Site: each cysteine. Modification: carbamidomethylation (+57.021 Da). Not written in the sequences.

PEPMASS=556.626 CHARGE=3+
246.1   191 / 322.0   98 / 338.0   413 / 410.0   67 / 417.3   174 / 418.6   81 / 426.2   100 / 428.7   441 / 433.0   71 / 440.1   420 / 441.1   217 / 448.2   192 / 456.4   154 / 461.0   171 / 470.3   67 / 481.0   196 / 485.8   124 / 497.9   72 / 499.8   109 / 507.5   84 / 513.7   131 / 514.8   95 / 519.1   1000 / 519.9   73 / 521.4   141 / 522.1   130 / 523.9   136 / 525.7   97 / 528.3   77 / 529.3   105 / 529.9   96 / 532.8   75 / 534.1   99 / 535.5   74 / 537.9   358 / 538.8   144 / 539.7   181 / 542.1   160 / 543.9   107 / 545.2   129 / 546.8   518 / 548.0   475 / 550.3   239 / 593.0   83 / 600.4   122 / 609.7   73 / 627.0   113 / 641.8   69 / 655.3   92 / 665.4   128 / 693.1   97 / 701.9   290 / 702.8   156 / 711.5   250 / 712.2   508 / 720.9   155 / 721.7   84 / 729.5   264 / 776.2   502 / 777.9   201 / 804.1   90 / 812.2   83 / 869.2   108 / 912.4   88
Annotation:
y2 246.1
y7++ 428.7
y10++ 550.3
y12++ 665.4
y13++ 729.5
y14++ 777.9
y14+++ 519.1
b13++ 712.2
y4-H2O 470.3
Best candidate: LPQETAGN[Deamidated]DRPIEVK (prob. 0.95)
Mods: deamidation on N8; Calculated monoisotopic mass: 1666.8526 Da; Explained intensity: 26%; Backbone bonds with an ion: 6 of 14; Measured neutral mass: 1666.856 Da; Order not shown by the fragments: E4-T5, A6-N8, D9-E13, V14-K15

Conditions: Protein digestion was performed with trypsin. Fragmentation was done with CID. Fragments were measured at unit resolution, so match them within 0.5 m/z.